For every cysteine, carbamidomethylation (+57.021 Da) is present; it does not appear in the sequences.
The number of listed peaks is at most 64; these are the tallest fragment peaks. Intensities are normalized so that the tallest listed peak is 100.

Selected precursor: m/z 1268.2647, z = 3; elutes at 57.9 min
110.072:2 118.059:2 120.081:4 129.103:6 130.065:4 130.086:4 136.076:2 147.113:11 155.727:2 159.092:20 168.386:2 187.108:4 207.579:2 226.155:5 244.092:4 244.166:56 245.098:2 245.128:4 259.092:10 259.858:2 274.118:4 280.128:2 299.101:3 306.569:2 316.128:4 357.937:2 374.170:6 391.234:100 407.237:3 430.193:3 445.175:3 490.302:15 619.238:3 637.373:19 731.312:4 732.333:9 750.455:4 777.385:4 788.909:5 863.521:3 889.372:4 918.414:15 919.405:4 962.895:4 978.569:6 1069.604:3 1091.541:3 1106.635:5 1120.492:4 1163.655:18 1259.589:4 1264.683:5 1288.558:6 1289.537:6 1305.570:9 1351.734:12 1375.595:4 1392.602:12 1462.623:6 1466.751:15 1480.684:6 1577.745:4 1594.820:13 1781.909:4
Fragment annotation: 147.113 y(1); 244.166 y(2); 391.234 y(3); 490.302 y(4); 637.373 y(5); 750.455 y(6); 978.569 y(8); 1106.635 y(9); 1163.655 y(10); 1264.683 y(11); 1351.734 y(12); 1466.751 y(13); 1594.820 y(14); 245.128 b(2); 374.170 b(3); 732.333 b(6); 918.414 b(7); 1305.570 b(10); 1392.602 b(11); 129.103 y(1)-H2O; 130.086 y(1)-NH3; 226.155 y(2)-H2O; 788.909 y(14)-H2O^2; 1288.558 b(10)-NH3; 1462.623 b(12)-NH3; 187.108 VS internal; 244.092 QD internal; 259.092 EE internal; 274.118 WS internal; 316.128 WE internal; 430.193 SVQD internal; 445.175 WEE internal; 120.081 F immonium; 159.092 W immonium
Top candidate: FPEPNFWSNWSSWEEVSVQDSTGQDILFVFPK 99%
Monoisotopic mass: 3801.7627 Da | Mass error: +2.5 ppm | Matched intensity: 82% | Cleavages seen: 19 of 31 | Protein match: Oncostatin-M-specific receptor subunit beta (OSMR, Q99650) | Species: Homo sapiens | Residues whose order the peaks leave open: F1-P2, P4-F6, S8-W10, S12-V18, D25-I26

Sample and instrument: The sample was obtained from Homo sapiens. The enzyme used for digestion was trypsin. MS2 fragmentation method: HCD.